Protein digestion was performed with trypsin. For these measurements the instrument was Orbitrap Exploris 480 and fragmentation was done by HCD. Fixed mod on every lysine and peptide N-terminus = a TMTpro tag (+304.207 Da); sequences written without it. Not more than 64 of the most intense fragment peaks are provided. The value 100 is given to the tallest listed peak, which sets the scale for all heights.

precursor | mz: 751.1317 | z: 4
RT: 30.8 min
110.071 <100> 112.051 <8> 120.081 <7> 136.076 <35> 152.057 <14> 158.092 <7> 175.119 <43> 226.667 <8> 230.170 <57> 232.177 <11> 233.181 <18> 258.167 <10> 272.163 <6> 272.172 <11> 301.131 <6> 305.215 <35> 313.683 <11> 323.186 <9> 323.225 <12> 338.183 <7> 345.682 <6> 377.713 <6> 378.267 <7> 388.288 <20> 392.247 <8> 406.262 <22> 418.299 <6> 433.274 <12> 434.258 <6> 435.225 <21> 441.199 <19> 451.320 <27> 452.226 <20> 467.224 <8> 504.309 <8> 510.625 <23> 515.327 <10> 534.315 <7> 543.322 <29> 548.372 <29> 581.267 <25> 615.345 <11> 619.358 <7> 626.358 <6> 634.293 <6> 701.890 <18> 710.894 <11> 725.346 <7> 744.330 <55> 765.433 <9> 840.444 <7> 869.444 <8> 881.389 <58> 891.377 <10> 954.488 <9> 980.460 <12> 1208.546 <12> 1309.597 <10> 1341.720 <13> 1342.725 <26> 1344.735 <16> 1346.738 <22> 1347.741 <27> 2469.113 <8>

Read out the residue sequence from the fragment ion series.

Neutral mass 3000.498 Da (precursor m/z 751.1317, 4+).

y ions: C-terminus first, starting mass water plus a proton (19.018):
y1 175.119: +156.101 = R
y2 338.183: +163.064 = Y
y3 452.226: +114.043 = N
y4 581.267: +129.041 = E
y5 744.330: +163.063 = Y
y6 881.389: +137.059 = H
y7 980.460: +99.071 = V
y9 1208.546: +228.086 = maybe M + P, or N + N; order not shown
y10 1309.597: +101.051 = T
Delta mass, final y ion to intact peptide (MH+): 1691.91 = unidentified residues

b ions in order from the N-terminus, measured from a proton (1.007):
b1 406.262: +405.255 = T with the terminal +304.21
b2 543.322: +137.060 = H

b 543.322 plus y 1309.597 differs from the neutral mass plus two protons by 1149.59 = unidentified residues

Combined: TH<gap 1149.59>T<gap 228.086>VHYENYR. These steps give only the mass of each gap.

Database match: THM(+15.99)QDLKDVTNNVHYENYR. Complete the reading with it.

1149.59: M(+15.99)QDLK(+304.21)DV, 1149.602 by calculation
228.086: NN, 228.086 by calculation
Its calculated mass is 3000.501 Da, and the precursor gives 3000.498.

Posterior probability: 99%
Identified fragments: {"y1": 175.12, "y2": 338.18, "y3": 452.23, "y4": 581.27, "y5": 744.33, "y6": 881.39, "y6(2+)": 441.20, "y7": 980.46, "y9": 1208.55, "y10": 1309.60, "b1": 406.26, "b2": 543.32, "b2(2+)": 272.16, "b3(2+)": 345.68, "b5(2+)": 467.22, "y1-NH3": 158.09, "b3-CH4SO": 626.36, "b5-CH4SO": 869.44, "a1": 378.27, "a2": 515.33, "int. HY": 301.13, "imm(H)": 110.07, "imm(Y)": 136.08, "whole tag": 305.22}